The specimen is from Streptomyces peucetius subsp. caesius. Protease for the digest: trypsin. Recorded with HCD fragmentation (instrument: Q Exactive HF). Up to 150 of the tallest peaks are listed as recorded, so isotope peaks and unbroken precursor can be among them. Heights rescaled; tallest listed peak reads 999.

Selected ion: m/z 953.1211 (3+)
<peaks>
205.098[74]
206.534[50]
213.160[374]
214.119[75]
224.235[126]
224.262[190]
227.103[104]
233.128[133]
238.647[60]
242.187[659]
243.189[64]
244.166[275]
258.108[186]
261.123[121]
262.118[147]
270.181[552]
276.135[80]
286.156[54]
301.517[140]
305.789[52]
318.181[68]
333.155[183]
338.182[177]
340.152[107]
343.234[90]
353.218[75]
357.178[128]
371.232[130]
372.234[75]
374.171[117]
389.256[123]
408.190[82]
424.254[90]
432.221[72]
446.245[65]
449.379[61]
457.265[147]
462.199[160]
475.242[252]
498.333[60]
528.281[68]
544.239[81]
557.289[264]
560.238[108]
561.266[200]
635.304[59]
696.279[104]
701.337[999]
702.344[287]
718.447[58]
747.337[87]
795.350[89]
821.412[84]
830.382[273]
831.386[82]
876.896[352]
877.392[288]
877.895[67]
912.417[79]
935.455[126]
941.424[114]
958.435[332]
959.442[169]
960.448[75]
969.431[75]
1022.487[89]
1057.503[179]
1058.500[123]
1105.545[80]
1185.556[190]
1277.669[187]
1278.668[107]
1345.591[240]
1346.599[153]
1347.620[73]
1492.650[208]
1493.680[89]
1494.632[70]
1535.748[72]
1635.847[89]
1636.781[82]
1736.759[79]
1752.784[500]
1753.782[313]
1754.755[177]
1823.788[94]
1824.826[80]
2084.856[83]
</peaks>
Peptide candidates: {"VIGFQEVFNAPYFC(+57.02)QVQEPEHYR": 0.99}
Modified residues: carbamidomethylation on C14
Calculated monoisotopic mass: 2856.3330 Da
Matched intensity: 66%
Residues whose order the peaks leave open: V1-I2, F4-F8, P11-Y12, P19-E20, Y22-R23
Ion assignments: 338.182 (y2) | 475.242 (y3) | 701.337 (y5) | 830.382 (y6) | 958.435 (y7) | 1057.503 (y8) | 1185.556 (y9) | 1345.591 (y10) | 1492.650 (y11) | 1752.784 (y13) | 876.896 (y13++) | 1823.788 (y14) | 912.417 (y14++) | 969.431 (y15++) | 213.160 (b2) | 270.181 (b3) | 941.424 (y7-NH3) | 528.281 (b5-NH3) | 242.187 (a3) | 205.098 (int GF) | 227.103 (int EP) | 233.128 (int PY-CO) | 258.108 (int QE) | 261.123 (int PY) | 262.118 (int FN) | 276.135 (int FQ) | 318.181 (int IGF) | 333.155 (int GFQ) | 357.178 (int QEV) | 408.190 (int PYF) | 432.221 (int VFNA) | 462.199 (int GFQE) | 696.279 (int PYFC(+57.02)Q) | 795.350 (int PYFC(+57.02)QV) | 243.189 (a3 M+1) | 702.344 (y5 M+1) | 831.386 (y6 M+1) | 877.392 (y13++ M+1) | 877.895 (y13++ M+2) | 959.442 (y7 M+1) | 960.448 (y7 M+2) | 1058.500 (y8 M+1) | 1346.599 (y10 M+1) | 1753.782 (y13 M+1)